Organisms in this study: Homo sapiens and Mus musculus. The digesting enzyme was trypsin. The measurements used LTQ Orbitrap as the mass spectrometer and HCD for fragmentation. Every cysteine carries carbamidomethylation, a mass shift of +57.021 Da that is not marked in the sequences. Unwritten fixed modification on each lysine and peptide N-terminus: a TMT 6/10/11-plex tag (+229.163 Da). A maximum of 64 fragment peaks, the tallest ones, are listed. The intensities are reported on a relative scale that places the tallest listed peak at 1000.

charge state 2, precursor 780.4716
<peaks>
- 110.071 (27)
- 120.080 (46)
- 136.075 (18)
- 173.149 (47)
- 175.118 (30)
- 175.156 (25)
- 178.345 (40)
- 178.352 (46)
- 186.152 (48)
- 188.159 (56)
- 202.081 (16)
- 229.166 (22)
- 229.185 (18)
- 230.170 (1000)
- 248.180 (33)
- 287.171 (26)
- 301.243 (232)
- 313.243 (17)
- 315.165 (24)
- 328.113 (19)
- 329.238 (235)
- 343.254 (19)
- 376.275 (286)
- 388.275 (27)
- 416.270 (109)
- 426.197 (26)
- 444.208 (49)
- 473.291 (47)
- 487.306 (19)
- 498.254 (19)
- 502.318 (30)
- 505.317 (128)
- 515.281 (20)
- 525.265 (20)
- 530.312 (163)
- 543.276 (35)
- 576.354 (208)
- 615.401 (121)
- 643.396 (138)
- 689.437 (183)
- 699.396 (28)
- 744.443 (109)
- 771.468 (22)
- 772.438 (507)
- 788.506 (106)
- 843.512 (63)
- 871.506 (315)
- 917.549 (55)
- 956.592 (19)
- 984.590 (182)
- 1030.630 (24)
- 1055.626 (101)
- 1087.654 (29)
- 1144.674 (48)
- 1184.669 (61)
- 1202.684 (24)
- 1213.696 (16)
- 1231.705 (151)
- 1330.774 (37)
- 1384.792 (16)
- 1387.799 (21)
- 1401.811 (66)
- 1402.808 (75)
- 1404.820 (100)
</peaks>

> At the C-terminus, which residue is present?
Lysine (K).

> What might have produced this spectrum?
VSGGLEVLAEK (very strong, 99%)

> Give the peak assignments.
230.170	intact tag
772.438	b(6)
871.506	b(7)
376.275	y(1)
329.238	b(1)
301.243	a(1)
576.354	y(3)
689.437	y(4)
984.590	b(8)
530.312	b(4)
1231.705	y(10)
643.396	b(5)
505.317	y(2)
615.401	a(5)
416.270	b(2)
744.443	a(6)
788.506	y(5)
1055.626	b(9)
843.512	a(7)
1184.669	b(10)
917.549	y(6)
1144.674	y(9)
473.291	b(3)
502.318	a(4)
1087.654	y(8)
388.275	a(2)
315.165	int. SGGL
1030.630	y(7)
771.468	precursor-H2O++
487.306	y(2)-H2O
956.592	a(8)
202.081	int. SGG
1213.696	y(10)-H2O

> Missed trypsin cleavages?
No, none.

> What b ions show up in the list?
b1, b2, b3, b4, b5, b6, b7, b8, b9 and b10.